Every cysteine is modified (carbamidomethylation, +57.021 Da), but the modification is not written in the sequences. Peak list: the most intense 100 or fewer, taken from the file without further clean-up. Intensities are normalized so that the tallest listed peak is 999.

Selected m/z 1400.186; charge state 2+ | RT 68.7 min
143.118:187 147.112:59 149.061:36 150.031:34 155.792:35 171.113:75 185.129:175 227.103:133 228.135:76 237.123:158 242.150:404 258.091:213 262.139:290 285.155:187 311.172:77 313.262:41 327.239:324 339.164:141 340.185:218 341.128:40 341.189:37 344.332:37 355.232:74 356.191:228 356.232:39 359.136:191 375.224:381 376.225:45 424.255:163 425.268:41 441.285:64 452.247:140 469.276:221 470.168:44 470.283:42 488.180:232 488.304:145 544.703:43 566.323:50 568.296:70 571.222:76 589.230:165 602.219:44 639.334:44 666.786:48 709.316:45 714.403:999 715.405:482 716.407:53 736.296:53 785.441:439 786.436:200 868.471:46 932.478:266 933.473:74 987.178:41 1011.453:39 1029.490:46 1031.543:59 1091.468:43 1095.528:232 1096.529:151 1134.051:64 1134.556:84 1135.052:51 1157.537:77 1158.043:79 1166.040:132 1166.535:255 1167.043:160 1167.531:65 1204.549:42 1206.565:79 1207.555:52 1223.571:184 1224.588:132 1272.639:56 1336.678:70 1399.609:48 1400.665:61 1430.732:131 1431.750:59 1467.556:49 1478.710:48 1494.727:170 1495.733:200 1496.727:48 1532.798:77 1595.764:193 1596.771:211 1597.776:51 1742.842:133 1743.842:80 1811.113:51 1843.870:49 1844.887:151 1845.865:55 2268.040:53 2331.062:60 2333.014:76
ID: LAGINPCTETFTGTLQYM(ox)APEIIDK (99%)
Calculated monoisotopic mass: 2798.3507 Da | Intensity explained: 78% | Backbone bonds with an ion: 18 of 24 | Taxon: Homo sapiens
Fragment ions: int(GI-28) = 143.118 | y1 = 147.112 | int(GI) = 171.113 | b2 = 185.129 | int(PE) = 227.103 | int(IN) = 228.135 | b3 = 242.150 | int(PC) = 258.091 | y2 = 262.139 | int(GIN) = 285.155 | a4 = 327.239 | int(PEI) = 340.185 | int(PCT-18) = 341.128 | int(PEI) 13C = 341.189 | b4 = 355.232 | int(AGIN) = 356.191 | b4 13C = 356.232 | int(PCT) = 359.136 | y3 = 375.224 | y3 13C = 376.225 | b5-17 = 452.247 | b5 = 469.276 | b5 13C = 470.283 | int(PCTE) = 488.180 | y4 = 488.304 | b6 = 566.323 | int(PEIID) = 568.296 | int(PCTET) = 589.230 | y6 = 714.403 | y6 13C = 715.405 | y6 13C2 = 716.407 | int(PCTETF) = 736.296 | y7 = 785.441 | y8-64 = 868.471 | y8 = 932.478 | y8 13C = 933.473 | y9-64 = 1031.543 | y9 = 1095.528 | y9 13C = 1096.529 | y20-64^2 = 1134.051 | y20-64^2 13C = 1134.556 | y20-64^2 13C2 = 1135.052 | y20-17^2 = 1157.537 | y20-17^2 13C = 1158.043 | y20^2 = 1166.040 | y20^2 13C = 1166.535 | y20^2 13C2 = 1167.043 | b11 = 1204.549 | y10-17 = 1206.565 | y10 = 1223.571 | y11 = 1336.678 | y13 = 1494.727 | y13 13C = 1495.733 | y13 13C2 = 1496.727 | y14 = 1595.764 | y14 13C = 1596.771 | y14 13C2 = 1597.776 | y15 = 1742.842 | y15 13C = 1743.842 | y20 = 2331.062

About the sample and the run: Organism: Homo sapiens. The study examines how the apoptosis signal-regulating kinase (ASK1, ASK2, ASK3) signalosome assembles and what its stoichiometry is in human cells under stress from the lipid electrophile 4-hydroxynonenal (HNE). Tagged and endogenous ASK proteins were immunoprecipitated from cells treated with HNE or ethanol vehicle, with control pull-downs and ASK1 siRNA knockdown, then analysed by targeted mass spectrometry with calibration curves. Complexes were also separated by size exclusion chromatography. Enzyme: trypsin. Ion dissociation was performed by HCD.